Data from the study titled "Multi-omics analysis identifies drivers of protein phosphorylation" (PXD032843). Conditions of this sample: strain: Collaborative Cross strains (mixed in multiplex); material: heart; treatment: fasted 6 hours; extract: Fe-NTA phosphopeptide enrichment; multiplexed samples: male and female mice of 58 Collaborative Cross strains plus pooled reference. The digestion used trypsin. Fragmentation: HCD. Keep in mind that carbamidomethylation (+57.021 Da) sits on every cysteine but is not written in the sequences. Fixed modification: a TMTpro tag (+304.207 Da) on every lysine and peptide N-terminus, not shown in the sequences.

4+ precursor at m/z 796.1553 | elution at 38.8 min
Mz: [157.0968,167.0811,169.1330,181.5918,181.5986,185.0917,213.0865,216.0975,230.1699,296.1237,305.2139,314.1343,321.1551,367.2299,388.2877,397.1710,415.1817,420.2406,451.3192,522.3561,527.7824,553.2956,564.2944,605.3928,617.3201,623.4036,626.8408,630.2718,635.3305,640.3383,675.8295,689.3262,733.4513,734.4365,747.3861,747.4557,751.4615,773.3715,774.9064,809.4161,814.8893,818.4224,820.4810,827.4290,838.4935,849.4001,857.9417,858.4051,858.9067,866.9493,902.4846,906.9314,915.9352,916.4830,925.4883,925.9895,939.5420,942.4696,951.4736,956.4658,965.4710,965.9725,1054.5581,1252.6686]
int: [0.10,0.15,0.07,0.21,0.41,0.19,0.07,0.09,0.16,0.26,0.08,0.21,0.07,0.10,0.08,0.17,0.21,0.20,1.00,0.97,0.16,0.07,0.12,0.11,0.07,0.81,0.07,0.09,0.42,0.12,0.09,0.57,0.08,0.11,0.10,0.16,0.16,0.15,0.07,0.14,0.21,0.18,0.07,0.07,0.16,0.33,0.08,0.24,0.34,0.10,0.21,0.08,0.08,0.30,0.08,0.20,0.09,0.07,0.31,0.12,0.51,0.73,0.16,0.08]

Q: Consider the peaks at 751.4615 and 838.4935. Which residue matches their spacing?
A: Taking the difference yields 87.0320, in agreement with serine (S), residue mass 87.0320.

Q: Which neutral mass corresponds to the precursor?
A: The expression (m/z − 1.00728) × 4 evaluates to 3180.592 Da.

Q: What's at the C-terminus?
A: Lysine, i.e. K.

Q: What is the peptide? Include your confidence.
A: DGSAPPRS(+79.97)PQPATSPVPSETSQTAK
Conf.: 99%

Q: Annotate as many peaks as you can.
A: 157.0968 SP-CO internal; 167.0811 SP-H2O internal; 185.0917 SP internal; 216.0975 SQ internal; 296.1237 PSE-H2O internal; 305.2139 whole tag; 314.1343 PSE internal; 367.2299 y4-H2O²⁺; 415.1817 PSET internal; 420.2406 b1; 451.3192 y1; 522.3561 y2; 527.7824 b8-H3PO4²⁺; 553.2956 PATSPV internal; 564.2944 b3; 605.3928 y3-H2O; 617.3201 b4-H2O; 623.4036 y3; 626.8408 y9²⁺; 630.2718 PSETSQ internal; 635.3305 b4; 640.3383 b10-H3PO4²⁺; 689.3262 b10²⁺; 733.4513 y4-H2O; 734.4365 y4-NH3; 751.4615 y4; 773.3715 b12²⁺; 774.9064 b13-H3PO4²⁺; 814.8893 b13-H2O²⁺; 818.4224 b14-H3PO4²⁺; 820.4810 y5-H2O; 838.4935 y5; 858.4051 b14-H2O²⁺; 858.9067 b14-H2O²⁺ iso1; 866.9493 b15-H3PO4²⁺; 906.9314 b15-H2O²⁺; 915.9352 b15²⁺; 916.4830 b16-H3PO4²⁺; 939.5420 y6; 956.4658 b16-H2O²⁺; 965.4710 b16²⁺; 965.9725 b16²⁺ iso1; 1054.5581 b8-H3PO4; 1252.6686 y9

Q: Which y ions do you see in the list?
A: y1, y2, y3, y4, y5, y6 and y9.